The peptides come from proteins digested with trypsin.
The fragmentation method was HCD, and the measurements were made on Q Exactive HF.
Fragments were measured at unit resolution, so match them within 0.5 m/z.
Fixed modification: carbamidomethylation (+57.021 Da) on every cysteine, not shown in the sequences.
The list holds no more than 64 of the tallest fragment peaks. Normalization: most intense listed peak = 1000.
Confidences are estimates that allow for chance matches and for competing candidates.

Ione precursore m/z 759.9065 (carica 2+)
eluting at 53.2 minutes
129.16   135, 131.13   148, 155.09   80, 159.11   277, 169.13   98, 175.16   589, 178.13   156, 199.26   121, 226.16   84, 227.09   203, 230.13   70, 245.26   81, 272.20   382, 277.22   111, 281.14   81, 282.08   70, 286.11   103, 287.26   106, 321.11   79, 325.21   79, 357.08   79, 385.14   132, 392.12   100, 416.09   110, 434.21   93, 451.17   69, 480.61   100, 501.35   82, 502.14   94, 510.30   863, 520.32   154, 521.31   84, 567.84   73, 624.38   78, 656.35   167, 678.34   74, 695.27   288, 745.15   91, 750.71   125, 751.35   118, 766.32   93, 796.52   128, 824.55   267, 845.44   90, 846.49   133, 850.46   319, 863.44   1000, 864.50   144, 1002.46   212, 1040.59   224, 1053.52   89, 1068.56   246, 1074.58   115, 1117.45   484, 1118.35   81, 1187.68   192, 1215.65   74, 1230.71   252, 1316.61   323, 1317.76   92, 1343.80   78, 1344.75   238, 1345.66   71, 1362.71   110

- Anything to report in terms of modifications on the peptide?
  Modifications to report: none.

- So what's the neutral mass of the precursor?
  With 1.00728 as the proton mass, (m/z − 1.00728) × 2 = 1517.798 Da.

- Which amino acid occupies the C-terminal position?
  Arginine, symbol R.

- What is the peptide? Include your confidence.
  1. SALIDRPAPFFER: 0.99

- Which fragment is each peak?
  y1 +R (175.16), y3 +FE (451.17), y5 +PF (695.27), y6 +A (766.32), y7 +P (863.44), y8^2 +R (510.30), y9^2 +D (567.84), y10^2 +I (624.38), b2 +SA (159.11), b3 +L (272.20), b4 +I (385.14), b6 +DR (656.35), b8 +PA (824.55), b10 +PF (1068.56), b11 +F (1215.65), b12 +E (1344.75), y2-H2O (286.11), y3-NH3 (434.21), y5-NH3 (678.34), y7-H2O (845.44), y11-NH3 (1343.80), a2 (131.13), a8 (796.52), a10 (1040.59), a11 (1187.68), y7 13C (864.50), b12 13C (1345.66)

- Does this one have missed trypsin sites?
  Missed sites: 0.

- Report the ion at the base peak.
  Ion: y7. m/z: 863.44. Corresponds to the last 7 residues (PAPFFER), charge 1+.

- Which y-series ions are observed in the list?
  y1, y3, y5, y6, y7, y8, y9 and y10.